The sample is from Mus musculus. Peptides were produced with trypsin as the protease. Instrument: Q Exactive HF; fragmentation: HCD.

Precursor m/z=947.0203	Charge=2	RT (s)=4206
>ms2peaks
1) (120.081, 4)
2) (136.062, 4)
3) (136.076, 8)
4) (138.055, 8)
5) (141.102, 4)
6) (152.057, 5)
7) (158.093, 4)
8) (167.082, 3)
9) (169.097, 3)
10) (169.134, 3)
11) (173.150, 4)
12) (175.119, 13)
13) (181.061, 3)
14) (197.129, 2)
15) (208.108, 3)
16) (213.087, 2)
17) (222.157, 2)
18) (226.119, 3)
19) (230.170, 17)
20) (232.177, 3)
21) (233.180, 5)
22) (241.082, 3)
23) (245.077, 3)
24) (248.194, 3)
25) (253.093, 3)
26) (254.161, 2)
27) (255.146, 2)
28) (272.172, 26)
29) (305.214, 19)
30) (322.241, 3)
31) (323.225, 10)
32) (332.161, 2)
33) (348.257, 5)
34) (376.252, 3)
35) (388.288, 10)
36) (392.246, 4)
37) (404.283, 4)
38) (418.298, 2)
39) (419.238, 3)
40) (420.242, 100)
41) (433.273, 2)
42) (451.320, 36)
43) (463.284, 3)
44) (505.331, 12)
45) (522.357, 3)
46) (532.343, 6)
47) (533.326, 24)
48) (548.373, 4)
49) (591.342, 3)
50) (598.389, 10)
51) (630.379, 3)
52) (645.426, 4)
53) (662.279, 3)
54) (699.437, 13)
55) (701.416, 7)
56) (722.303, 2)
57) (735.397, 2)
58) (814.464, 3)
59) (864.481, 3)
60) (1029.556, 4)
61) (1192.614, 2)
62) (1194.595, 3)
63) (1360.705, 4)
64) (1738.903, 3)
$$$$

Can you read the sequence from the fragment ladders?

Charge 2+ and m/z 947.0203 put the neutral mass of the precursor at 1892.026 Da.

The y-ion series, read from the C-terminus, with a start of 19.018 (water plus a proton):
y1 451.320: +432.302 = K(+304.21)
y2 598.389: +147.069 = F
y3 699.437: +101.048 = T
y4 814.464: +115.027 = D
y6 1029.556: +215.092 = a gap (could be N + T, or Q + S, in either order)
y7 1192.614: +163.058 = Y
y9 1360.705: +168.091 = a gap (could be A + P, in either order)
Gap from the last y ion to MH+: 532.33 = a gap (could be D + L/I, or E + V, after taking off the terminal +304.21, in either order)

b ladder, starting at 1.007 for a proton, read from the N-terminus:
b1 420.242: +419.235 = D with the terminal +304.21
b2 533.326: +113.084 = L/I
b3 630.379: +97.053 = P
b4 701.416: +71.037 = A
b5 864.481: +163.065 = Y
b ion 1194.595: +330.114 = unidentified residues
The gap from the last b ion to the whole peptide (MH+, less water) is 680.43, which corresponds to unidentified residues

What the steps support is (+304.21)-DLPAY{215.092}DTFK(+304.21); they leave the rest open. Leu and Ile weigh the same, so both are written L.

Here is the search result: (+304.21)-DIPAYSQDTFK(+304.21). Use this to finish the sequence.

Gap 215.092 -> SQ (215.091)
Total: 1892.018 Da calculated, 1892.026 Da from the precursor.

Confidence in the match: 99%
Explained peaks: 120.081 [imm. F] | 136.076 [imm. Y] | 141.102 [internal PA-CO] | 169.097 [internal PA] | 305.214 [intact tag] | 332.161 [internal PAY] | 392.246 [a1] | 420.242 [b1] | 451.320 [y1] | 505.331 [a2] | 533.326 [b2] | 598.389 [y2] | 630.379 [b3] | 662.279 [internal PAYSQD] | 699.437 [y3] | 701.416 [b4] | 814.464 [y4] | 864.481 [b5] | 1029.556 [y6] | 1192.614 [y7] | 1194.595 [b8] | 1360.705 [y9]